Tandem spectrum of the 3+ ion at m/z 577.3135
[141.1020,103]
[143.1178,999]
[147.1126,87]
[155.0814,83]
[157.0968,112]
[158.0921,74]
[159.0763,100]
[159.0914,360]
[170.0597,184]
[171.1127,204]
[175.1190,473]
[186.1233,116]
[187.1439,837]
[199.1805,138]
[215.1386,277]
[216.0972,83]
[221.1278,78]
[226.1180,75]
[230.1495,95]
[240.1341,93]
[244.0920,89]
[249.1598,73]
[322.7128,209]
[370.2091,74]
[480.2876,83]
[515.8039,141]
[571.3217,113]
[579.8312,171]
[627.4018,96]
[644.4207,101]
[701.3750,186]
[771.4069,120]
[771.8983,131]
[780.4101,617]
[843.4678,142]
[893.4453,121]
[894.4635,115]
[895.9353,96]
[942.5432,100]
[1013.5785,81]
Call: GIGTNEQAVTDVLTRR [0.90]
Elemental formula: C71H124N24O26
Bonds covered: 7 of 15
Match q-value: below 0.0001
Source protein: Annexin (LOC100052045, A0A5F5Q0A5)
Location: 36-51
Organism: Equus caballus
Neutral mass: 1728.919 Da
Residues the ladder does not order: G1-I2, G3-T4, N5-E6, V9-D11, V12-R15
Marked peaks: y1 at 175.12, y5 at 644.42, y5(2+) at 322.71, y8(2+) at 480.29, y9(2+) at 515.80, y10(2+) at 579.83, y12(2+) at 701.38, y14(2+) at 780.41, b2 at 171.11, y1-17 at 158.09, y7-17 at 843.47, y8-17 at 942.54, y9-17 at 1013.58, y10-17(2+) at 571.32, y14-18(2+) at 771.41, y14-17(2+) at 771.90, a2 at 143.12, int GT at 159.08, int LT-28 at 187.14, int LT at 215.14, int TN at 216.10, int NE at 244.09

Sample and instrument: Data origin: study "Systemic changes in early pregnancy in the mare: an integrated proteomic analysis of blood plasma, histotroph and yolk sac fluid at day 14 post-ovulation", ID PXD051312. Sample: Equus caballus. The protease here was trypsin. Peptide fragmentation: HCD.